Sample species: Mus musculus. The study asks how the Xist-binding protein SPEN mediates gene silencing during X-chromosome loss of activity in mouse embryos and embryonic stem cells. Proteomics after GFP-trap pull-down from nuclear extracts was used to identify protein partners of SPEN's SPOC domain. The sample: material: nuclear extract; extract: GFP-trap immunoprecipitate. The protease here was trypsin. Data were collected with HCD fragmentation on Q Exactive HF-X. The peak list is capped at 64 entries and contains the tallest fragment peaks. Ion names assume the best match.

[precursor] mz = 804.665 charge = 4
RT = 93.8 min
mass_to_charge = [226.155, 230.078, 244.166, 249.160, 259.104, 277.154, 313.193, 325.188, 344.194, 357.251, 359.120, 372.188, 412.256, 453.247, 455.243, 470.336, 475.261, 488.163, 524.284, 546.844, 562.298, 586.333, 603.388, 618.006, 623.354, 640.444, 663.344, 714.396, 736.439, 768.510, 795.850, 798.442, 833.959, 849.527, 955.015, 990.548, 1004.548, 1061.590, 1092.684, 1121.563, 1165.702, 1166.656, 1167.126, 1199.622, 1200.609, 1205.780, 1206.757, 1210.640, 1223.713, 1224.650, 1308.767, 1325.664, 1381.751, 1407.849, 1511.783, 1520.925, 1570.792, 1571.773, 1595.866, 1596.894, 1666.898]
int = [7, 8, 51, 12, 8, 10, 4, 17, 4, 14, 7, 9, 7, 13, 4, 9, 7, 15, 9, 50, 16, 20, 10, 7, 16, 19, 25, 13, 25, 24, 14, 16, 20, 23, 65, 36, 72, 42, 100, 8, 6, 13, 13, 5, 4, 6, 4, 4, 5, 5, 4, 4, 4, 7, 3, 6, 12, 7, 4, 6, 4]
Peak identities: {"259.104": "b3", "344.194": "a4", "372.188": "b4", "453.247": "b5-18", "475.261": "y5", "562.298": "y6", "663.344": "y7", "833.959": "b16^2", "1121.563": "y11", "1666.898": "b16"}
Proposed peptide: NSGLVSVTPRENVSLLAEDLEESLTSSVGGR (prob. 60%)
Observed mass: 3214.631 Da